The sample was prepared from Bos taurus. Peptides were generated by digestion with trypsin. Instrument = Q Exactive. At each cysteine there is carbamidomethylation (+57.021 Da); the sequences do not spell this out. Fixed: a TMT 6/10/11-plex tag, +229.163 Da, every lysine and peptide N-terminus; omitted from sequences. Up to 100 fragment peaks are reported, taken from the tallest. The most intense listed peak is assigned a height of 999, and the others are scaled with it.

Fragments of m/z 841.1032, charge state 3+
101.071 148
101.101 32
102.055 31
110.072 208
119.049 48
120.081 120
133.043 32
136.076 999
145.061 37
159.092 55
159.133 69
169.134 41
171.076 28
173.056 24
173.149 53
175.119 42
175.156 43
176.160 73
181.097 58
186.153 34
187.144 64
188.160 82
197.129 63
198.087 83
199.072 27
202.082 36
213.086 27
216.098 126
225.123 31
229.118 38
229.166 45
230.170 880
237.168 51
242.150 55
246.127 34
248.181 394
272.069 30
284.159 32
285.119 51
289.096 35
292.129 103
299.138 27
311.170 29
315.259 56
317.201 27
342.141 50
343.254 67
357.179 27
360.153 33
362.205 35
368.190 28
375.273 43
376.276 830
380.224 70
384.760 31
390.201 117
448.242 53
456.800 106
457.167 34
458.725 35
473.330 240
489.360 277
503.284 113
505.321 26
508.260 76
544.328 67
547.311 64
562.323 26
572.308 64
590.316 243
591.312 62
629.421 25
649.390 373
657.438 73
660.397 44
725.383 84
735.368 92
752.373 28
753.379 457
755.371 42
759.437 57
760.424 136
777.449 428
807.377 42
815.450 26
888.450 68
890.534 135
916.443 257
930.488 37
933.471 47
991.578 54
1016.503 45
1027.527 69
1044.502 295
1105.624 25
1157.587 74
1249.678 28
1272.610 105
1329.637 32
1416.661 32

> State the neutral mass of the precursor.
That works out to 2520.288 Da: (m/z − 1.00728) × 3.

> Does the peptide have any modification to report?
No, none.

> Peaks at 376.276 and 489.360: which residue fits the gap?
The spacing comes out at 113.084. That corresponds to leucine or isoleucine (L/I), residue mass 113.084.

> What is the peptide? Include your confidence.
  CLSYYQLDGSNTIQCIK, probability 99%

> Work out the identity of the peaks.
- 376.276: y1
- 489.360: y2
- 649.390: y3
- 777.449: y4
- 890.534: y5
- 991.578: y6
- 1105.624: y7
- 1249.678: y9
- 390.201: b1
- 503.284: b2
- 590.316: b3
- 753.379: b4
- 916.443: b5
- 1044.502: b6
- 1157.587: b7
- 1272.610: b8
- 1329.637: b9
- 1416.661: b10
- 759.437: y4-18
- 760.424: y4-17
- 572.308: b3-18
- 735.368: b4-18
- 362.205: a1
- 562.323: a3
- 725.383: a4
- 888.450: a5
- 1016.503: a6
- 145.061: internal-GS
- 173.056: internal-DG
- 198.087: internal-NT-18
- 202.082: internal-SN
- 216.098: internal-NT
- 229.118: internal-LD
- 242.150: internal-QL
- 289.096: internal-QC
- 292.129: internal-YQ
- 357.179: internal-QLD
- 360.153: internal-GSNT
- 101.071: imm(Q)
- 133.043: imm(C(cam))
- 136.076: imm(Y)
- 230.170: cleaved tag

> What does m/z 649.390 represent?
The annotation at m/z 649.390 is y3, which stands for the last 3 residues (CIK), charge 1+.

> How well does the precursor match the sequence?
That is an error of +4.7 ppm, since the calculated m/z is 841.0992.

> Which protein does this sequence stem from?
Complement factor H (CFH, Q28085), residues 1026 to 1042; the same sequence is also encoded elsewhere (other genes: 1).